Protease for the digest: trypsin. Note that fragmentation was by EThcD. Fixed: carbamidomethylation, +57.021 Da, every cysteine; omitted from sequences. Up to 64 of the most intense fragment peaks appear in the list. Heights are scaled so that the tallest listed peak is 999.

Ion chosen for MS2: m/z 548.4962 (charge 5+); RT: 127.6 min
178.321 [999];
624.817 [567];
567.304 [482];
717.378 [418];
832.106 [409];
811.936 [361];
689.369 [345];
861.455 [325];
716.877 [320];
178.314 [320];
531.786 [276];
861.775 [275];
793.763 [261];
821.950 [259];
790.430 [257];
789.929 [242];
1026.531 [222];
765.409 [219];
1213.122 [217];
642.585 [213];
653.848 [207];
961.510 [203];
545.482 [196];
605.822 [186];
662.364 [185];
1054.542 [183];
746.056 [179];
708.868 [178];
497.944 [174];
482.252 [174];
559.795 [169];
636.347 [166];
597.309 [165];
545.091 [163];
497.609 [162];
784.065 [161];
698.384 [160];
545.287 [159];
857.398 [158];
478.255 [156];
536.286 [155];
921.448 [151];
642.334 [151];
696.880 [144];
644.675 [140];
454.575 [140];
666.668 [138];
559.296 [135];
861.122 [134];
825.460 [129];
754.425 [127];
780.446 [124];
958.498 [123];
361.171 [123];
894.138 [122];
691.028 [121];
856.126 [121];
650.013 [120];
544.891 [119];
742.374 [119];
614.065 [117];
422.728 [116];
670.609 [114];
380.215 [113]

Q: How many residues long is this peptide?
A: It contains 25 residues.

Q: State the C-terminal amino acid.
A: It is arginine (R).

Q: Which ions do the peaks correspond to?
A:
| m/z | ion |
|---|---|
| 482.252 | y8++ |
| 531.786 | y9++ |
| 567.304 | y10++ |
| 624.817 | y11++ |
| 454.575 | y12+++ |
| 716.877 | y13++ |
| 478.255 | y13+++ |
| 644.675 | y18+++ |
| 559.296 | z10++ |
| 708.868 | z13++ |
| 765.409 | z14++ |
| 821.950 | z15++ |
| 958.498 | z18++ |
| 793.763 | z22+++ |
| 832.106 | z23+++ |
| 597.309 | b11++ |
| 653.848 | b12++ |
| 689.369 | b13++ |
| 497.609 | b14+++ |
| 361.171 | c3 |
| 605.822 | c11++ |
| 662.364 | c12++ |
| 754.425 | c14++ |
| 811.936 | c15++ |
| 961.510 | c18++ |
| 1054.542 | c20++ |
| 1213.122 | c23++ |
| 861.122 | c24+++ |
| 1026.531 | y19-NH3++ |
| 544.891 | precursor-H2O^5 |
| 545.091 | precursor-NH3^5 |
| 497.944 | b14+++ M+1 |
| 545.287 | precursor-NH3^5 M+1 |
| 545.482 | precursor-NH3^5 M+2 |
| 559.795 | z10++ M+1 |
| 717.378 | y13++ M+1 |
| 861.455 | c24+++ M+1 |

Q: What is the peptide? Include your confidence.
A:
- LDDKVVHSADLIALDAVEEGGIFRR (high)

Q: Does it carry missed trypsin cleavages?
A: The count is 2, after K4 and R24.

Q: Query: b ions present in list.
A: b11, b12, b13 and b14.